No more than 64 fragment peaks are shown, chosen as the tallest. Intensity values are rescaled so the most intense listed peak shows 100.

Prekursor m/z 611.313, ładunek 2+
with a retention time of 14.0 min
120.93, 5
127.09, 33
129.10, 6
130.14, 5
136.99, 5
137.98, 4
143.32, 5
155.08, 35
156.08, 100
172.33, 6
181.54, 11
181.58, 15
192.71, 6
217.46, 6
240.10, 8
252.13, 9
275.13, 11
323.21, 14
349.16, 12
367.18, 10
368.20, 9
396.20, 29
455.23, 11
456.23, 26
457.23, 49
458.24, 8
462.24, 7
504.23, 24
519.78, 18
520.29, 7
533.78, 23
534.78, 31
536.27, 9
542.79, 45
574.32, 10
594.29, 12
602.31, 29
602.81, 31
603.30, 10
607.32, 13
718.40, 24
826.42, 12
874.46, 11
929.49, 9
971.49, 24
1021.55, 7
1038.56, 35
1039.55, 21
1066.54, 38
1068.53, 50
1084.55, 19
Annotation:
- y1, 156.08
- b10, 1066.54
- a10, 1038.56
- parent-H2O++ iso1, 602.81
- parent-H2O++, 602.31
- b3, 396.20
- b6, 718.40
- y5, 504.23
- b10++, 533.78
- y8, 826.42
- y2-H2O, 275.13
- b9, 929.49
- a3, 368.20
- b2, 240.10
Interpretation: (pyro)-QQRPPKPGGHH
Confidence: 99%
PTMs: cyclisation to pyroglutamate on the N-terminus; Elemental formula: C53H80N20O14; Calculated monoisotopic mass: 1220.6163 Da; Intensity explained: 40%; Organism: Homo sapiens; Measured neutral mass: 1220.611 Da

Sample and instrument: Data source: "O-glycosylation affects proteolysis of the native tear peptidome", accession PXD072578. organism=Homo sapiens. Endogenous (native) tear fluid peptides were profiled to characterise circulating O-glycopeptides and how O-glycan proximity affects proteolytic cleavage. Tear fluid from two individual donors and one pooled sample was analysed label-free without enzymatic digestion. Recorded for this sample: material: tear fluid; extract: endogenous peptides (10 kDa filtrate). No enzymatic digestion preceded the measurement of these peptides. For these measurements the instrument was Orbitrap Eclipse and fragmentation was done by HCD.